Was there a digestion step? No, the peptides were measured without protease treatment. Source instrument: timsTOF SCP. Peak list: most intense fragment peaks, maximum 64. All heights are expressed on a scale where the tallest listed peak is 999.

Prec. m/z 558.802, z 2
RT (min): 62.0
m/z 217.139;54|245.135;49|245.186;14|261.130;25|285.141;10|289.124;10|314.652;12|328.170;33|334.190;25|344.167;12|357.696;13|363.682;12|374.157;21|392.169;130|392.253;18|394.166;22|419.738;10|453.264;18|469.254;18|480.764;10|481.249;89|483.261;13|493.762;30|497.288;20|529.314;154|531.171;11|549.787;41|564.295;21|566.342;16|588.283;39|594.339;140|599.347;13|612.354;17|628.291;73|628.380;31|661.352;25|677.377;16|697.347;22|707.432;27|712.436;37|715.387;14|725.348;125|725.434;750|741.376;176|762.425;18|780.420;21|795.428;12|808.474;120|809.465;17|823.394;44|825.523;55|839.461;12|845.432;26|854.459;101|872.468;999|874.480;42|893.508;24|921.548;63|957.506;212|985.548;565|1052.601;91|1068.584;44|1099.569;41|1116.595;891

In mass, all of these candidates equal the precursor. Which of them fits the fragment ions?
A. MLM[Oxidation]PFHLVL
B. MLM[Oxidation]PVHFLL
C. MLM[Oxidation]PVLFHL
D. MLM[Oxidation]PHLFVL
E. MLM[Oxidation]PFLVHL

Choice B, MLM[Oxidation]PVHFLL.

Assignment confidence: near certain, 99%
Explained peaks: 217.139 -> a(2)+; 245.135 -> b(2)+; 245.186 -> y(2)+; 261.130 -> int(LM[Oxidation]); 328.170 -> b(3)-CH4SO+; 334.190 -> int(PVH); 344.167 -> int(M[Oxidation]PV); 374.157 -> b(3)-H2O+; 392.169 -> b(3)+; 392.253 -> y(3)+; 481.249 -> int(PVHF); 497.288 -> int(VHFL); 529.314 -> y(4)+; 549.787 -> prec-H2O++; 588.283 -> b(5)+; 594.339 -> int(PVHFL); 628.380 -> y(5)+; 661.352 -> b(6)-CH4SO+; 697.347 -> a(6)+; 725.348 -> b(6)+; 725.434 -> y(6)+; 808.474 -> y(7)-CH4SO+; 809.465 -> y(7)-CH4SO+ M+1; 872.468 -> y(7)+; 921.548 -> y(8)-CH4SO+; 985.548 -> y(8)+; 1116.595 -> prec+